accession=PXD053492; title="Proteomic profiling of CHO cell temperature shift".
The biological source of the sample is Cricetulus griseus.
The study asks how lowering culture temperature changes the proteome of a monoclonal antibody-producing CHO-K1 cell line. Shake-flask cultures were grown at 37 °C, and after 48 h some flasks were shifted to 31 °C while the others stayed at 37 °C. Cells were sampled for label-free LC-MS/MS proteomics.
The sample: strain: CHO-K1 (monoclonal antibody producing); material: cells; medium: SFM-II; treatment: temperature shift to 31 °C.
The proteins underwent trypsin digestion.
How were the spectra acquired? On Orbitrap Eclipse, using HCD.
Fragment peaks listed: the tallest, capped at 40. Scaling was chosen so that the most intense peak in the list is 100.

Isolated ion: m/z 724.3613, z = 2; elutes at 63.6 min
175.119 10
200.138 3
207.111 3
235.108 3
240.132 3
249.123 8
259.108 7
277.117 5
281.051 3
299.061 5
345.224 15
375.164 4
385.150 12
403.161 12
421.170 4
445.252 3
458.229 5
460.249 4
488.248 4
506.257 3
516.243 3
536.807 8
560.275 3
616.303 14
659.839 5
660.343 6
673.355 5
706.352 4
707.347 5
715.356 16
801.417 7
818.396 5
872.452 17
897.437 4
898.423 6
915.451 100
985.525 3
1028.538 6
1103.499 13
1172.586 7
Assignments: 175.12 [y1 +R]; 445.25 [y4 +NGV]; 560.28 [y5 +D]; 673.36 [y6 +L]; 801.42 [y7 +Q]; 872.45 [y8 +A]; 985.53 [y9 +L]; 235.11 [b2 +YA]; 207.11 [a2]; 715.36 [parent-18^2+]
Peptide: YANNLAQLDNGVR (very likely, 90%)
Chemical formula: C61H98N20O21 | Calculated mass: 1446.7215 Da | Precursor error: -9.3 ppm | Matched intensity: 20% | Bonds covered: 8 of 12 | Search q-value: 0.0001